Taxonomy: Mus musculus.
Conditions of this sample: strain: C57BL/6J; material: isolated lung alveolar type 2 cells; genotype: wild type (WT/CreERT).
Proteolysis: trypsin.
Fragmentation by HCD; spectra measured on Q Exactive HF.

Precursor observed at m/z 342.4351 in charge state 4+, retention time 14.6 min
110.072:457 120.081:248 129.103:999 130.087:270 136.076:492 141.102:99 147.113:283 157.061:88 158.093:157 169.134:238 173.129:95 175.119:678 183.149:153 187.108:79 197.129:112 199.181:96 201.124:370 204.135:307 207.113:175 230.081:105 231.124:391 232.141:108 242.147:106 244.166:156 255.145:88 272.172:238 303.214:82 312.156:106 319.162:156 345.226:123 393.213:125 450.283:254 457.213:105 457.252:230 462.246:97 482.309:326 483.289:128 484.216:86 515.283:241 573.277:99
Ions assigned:
mz,ion
147.113,y1 +K
204.135,y2 +G
319.162,y3 +D
515.283,y5 +PV
129.103,y1-H2O
130.087,y1-NH3
187.108,y2-NH3
312.156,internal PVD
110.072,immonium H
Sequences that fit:
#1 IMQDVKHPVDGK (confidence 90%)
Modifications: none
Formula: C59H99N17O18S
Calculated mass: 1365.7075 Da
Precursor mass error: +2.8 ppm
Cleavages seen: 4 of 11
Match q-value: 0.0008
Protein: Transferrin receptor protein 1 (Tfrc, Q62351)
Location: 512-523
Order not shown by the fragments: I1-H7, P8-V9